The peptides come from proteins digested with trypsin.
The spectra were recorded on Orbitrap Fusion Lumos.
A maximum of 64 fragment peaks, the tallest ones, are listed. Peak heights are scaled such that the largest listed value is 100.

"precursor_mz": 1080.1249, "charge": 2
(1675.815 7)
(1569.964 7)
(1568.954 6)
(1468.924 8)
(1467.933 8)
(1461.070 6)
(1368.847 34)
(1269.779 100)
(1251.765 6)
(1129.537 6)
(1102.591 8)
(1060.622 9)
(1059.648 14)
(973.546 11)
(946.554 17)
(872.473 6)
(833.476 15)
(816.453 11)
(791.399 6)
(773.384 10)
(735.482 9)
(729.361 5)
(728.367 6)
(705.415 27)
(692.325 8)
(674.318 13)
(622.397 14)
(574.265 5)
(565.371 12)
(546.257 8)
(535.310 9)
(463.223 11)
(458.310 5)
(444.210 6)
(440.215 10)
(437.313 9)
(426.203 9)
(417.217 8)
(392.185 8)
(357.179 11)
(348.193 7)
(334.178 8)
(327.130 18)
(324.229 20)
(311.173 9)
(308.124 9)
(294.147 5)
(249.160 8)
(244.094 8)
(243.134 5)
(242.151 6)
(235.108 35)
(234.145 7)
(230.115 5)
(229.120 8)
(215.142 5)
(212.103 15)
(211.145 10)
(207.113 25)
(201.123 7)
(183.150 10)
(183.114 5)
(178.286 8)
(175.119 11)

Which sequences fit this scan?
- AYLDQTVVPILLQGLSTLSK | 0.99

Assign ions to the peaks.
183.114 (internal-TV-H2O), 183.150 (internal-PI-CO), 201.123 (internal-TV), 207.113 (a2), 211.145 (internal-PI), 212.103 (internal-QT-H2O), 215.142 (internal-TL), 229.120 (internal-LD), 230.115 (internal-QT), 234.145 (y2), 235.108 (b2), 242.151 (internal-LQ), 244.094 (internal-DQ), 324.229 (internal-PIL), 348.193 (b3), 357.179 (internal-LDQ), 392.185 (internal-YLD), 437.313 (internal-PILL), 444.210 (internal-DQTV), 463.223 (b4), 535.310 (y5), 565.371 (internal-PILLQ), 622.397 (internal-PILLQG), 674.318 (b6-H2O), 692.325 (b6), 705.415 (y7), 773.384 (b7-H2O), 791.399 (b7), 816.453 (y8-NH3), 833.476 (y8), 946.554 (y9), 1059.648 (y10), 1251.765 (y12-H2O), 1269.779 (y12), 1368.847 (y13), 1467.933 (y14), 1468.924 (y14 iso1), 1568.954 (y15), 1569.964 (y15 iso1)

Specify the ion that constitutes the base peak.
At m/z 1269.779 the ion is y12, which denotes the last 12 residues (PILLQGLSTLSK), charge 1+.

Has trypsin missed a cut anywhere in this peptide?
Zero.

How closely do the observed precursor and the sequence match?
theoretical_mz=1080.1197; error=+4.8 ppm.